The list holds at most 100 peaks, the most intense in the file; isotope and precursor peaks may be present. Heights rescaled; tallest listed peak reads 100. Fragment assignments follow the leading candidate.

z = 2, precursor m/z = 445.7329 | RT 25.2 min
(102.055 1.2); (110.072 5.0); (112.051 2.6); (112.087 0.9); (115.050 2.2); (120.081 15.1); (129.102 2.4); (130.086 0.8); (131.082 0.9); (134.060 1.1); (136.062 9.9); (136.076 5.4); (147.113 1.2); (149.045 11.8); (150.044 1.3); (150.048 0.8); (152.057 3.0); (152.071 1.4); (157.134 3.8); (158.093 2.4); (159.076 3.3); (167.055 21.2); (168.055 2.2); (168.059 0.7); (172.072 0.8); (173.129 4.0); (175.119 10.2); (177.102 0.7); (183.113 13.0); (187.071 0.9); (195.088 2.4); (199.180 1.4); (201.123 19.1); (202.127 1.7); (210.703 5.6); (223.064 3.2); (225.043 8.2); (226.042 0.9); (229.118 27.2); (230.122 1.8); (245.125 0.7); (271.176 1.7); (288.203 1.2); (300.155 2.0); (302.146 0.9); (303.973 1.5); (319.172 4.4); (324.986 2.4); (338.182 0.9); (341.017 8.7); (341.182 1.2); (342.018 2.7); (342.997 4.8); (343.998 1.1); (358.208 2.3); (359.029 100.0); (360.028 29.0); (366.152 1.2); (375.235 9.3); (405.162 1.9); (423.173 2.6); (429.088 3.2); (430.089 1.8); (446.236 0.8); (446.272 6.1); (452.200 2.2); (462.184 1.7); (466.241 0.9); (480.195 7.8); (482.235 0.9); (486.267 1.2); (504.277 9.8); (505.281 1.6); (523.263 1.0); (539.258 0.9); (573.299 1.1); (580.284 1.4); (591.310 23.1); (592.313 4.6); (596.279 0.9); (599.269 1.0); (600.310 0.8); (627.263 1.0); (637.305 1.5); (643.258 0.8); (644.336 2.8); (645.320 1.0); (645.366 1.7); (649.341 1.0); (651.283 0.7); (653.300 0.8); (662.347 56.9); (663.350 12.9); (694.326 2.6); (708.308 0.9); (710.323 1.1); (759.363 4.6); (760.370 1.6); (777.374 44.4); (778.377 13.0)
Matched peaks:
y1 +R 175.12
y2 +L 288.20
y3 +S 375.24
y4 +E 504.28
y5 +S 591.31
y6 +A 662.35
y7 +D 777.37
b2 +LD 229.12
b3 +A 300.16
y1-17 158.09
y2-17 271.18
y3-17 358.21
y4-18 486.27
y5-18 573.30
y6-18 644.34
y6-17 645.32
y7-18 759.36
a2 201.12
internal AS-28 131.08
internal AS 159.08
internal DA 187.07
immonium E 102.06
immonium R-17 112.09
a2 isotope 202.13
b2 isotope 230.12
y4 isotope 505.28
y5 isotope 592.31
y6 isotope 663.35
y7-18 isotope 760.37
y7 isotope 778.38
Candidates, best first:
1) LDASESLR (confident)
Mods: none; Molecular formula: C36H63N11O15; Calculated monoisotopic mass: 889.4505 Da; Mass error: +0.8 ppm; Intensity explained: 44%; Observed mass: 889.451 Da; Order not fixed by the main ion series: none

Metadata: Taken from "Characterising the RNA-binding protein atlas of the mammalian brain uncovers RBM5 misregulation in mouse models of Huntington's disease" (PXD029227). The sample is from Mus musculus. Conditions of this sample: material: brain hemisphere dissociated cells; genotype: wild type (R6/2 littermate); treatment: not cross-linked; extract: oligo(dT) pull-down of RNA-bound peptides; method: Q Exactive HF, C18 nanoLC, DDA. Digestion: trypsin. Method used for fragmentation: HCD.